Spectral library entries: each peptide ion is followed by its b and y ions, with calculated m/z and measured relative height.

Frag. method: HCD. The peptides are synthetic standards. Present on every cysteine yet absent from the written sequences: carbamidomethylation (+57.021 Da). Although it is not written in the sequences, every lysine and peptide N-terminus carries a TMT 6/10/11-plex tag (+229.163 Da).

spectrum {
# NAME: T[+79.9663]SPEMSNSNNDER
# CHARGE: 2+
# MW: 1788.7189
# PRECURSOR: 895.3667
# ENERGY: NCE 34
#Product m/z	height	annotation
175.12	0.24	y1+
304.16	1.00	y2+
411.18	0.32	b1+
419.19	0.02	y3+
468.19	0.02	y8++
498.22	0.10	b2+
533.23	0.04	y4+
646.76	0.05	y11++
647.27	0.04	y5+
724.31	0.04	b4+
734.31	0.06	y6+
848.35	0.05	y7+
935.38	0.10	y8+
1056.43	0.02	b7+
1066.42	0.13	y9+
1195.46	0.02	y10+
1257.50	0.02	b9+
1292.52	0.38	y11+
1371.54	0.02	b10+
1379.55	0.31	y12+
1486.57	0.07	b11+
}

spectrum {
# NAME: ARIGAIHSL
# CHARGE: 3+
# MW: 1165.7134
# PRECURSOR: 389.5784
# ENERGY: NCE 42
#Product m/z	height	annotation
110.07	1.00	immonium H
132.10	0.10	y1+
219.13	0.04	y2+
229.16	0.04	b2++
301.21	0.03	b1+
314.21	0.08	b4++
349.73	0.18	b5++
406.27	0.03	b6++
457.31	0.02	b2+
627.41	0.06	b4+
698.45	0.09	b5+
}

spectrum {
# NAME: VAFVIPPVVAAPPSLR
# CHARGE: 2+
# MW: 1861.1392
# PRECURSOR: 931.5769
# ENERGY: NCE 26
#Product m/z	height	annotation
329.24	0.19	b1+
400.28	0.14	b2+
547.34	0.19	b3+
569.34	0.10	y5+
646.41	0.43	b4+
759.50	1.00	b5+
1103.66	0.90	y11+
1216.74	0.19	y12+
1293.81	0.05	b11+
1315.81	0.10	y13+
1462.88	0.05	y14+
1533.92	0.10	y15+
}

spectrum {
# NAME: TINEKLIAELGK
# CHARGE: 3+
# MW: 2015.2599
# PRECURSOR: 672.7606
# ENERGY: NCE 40
#Product m/z	height	annotation
331.22	0.51	b1+
376.28	0.29	y1+
433.30	0.73	y2+
444.30	0.26	b2+
486.82	0.01	y7++
522.83	0.85	b5++
546.38	0.63	y3+
558.34	0.22	b3+
579.37	0.92	b6++
635.91	0.61	b7++
665.45	0.18	y8++
671.43	0.39	b8++
675.42	0.45	y4+
687.39	0.34	b4+
729.97	0.09	y9++
735.95	0.57	b9++
746.46	1.00	y5+
786.99	0.21	y10++
792.49	0.15	b10++
821.00	0.07	b11++
843.53	0.18	y11++
859.55	0.52	y6+
972.63	0.35	y7+
1044.65	0.11	b5+
1157.73	0.12	b6+
1270.81	0.08	b7+
1329.89	0.02	y8+
1341.85	0.04	b8+
1458.93	0.01	y9+
1470.89	0.07	b9+
1583.98	0.02	b10+
}

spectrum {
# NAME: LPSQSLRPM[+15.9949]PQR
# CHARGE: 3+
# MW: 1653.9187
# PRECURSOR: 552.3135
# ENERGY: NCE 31
#Product m/z	height	annotation
175.12	0.86	y1+
322.66	0.14	y5++
343.25	1.00	b1+
400.23	0.19	y3+
457.26	0.06	y7++
506.31	0.63	b7++
527.34	0.15	b3+
628.36	0.47	b9++
644.32	0.40	y5+
655.40	0.25	b4+
656.84	0.97	y11++
740.91	0.47	b11++
742.43	0.40	b5+
855.51	0.09	b6+
}

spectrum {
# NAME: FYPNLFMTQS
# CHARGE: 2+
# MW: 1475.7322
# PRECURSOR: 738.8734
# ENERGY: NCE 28
#Product m/z	height	annotation
234.11	0.24	y2+
335.16	0.24	y3+
377.24	0.05	b1+
466.20	0.06	y4+
540.30	0.24	b2+
751.40	0.42	b4+
864.48	1.00	b5+
1011.55	0.79	b6+
1142.59	0.55	b7+
1243.64	0.25	b8+
}

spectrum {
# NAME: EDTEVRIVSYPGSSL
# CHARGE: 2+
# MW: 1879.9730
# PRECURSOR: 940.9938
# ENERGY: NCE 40
#Product m/z	height	annotation
132.10	0.10	y1+
219.13	0.20	y2+
306.17	0.04	y3+
359.21	0.40	b1+
460.24	0.59	y5+
474.24	0.77	b2+
575.29	0.18	b3+
586.33	0.08	b8++
623.30	0.06	y6+
629.85	0.14	b9++
704.33	1.00	b4+
711.38	0.06	b10++
759.90	0.05	b11++
788.41	0.10	b12++
803.40	0.28	b5+
875.45	0.04	b14++
959.50	0.08	b6+
1072.58	0.04	b7+
1078.59	0.06	y10+
1177.66	0.23	y11+
1407.75	0.16	y13+
1522.77	0.07	y14+
}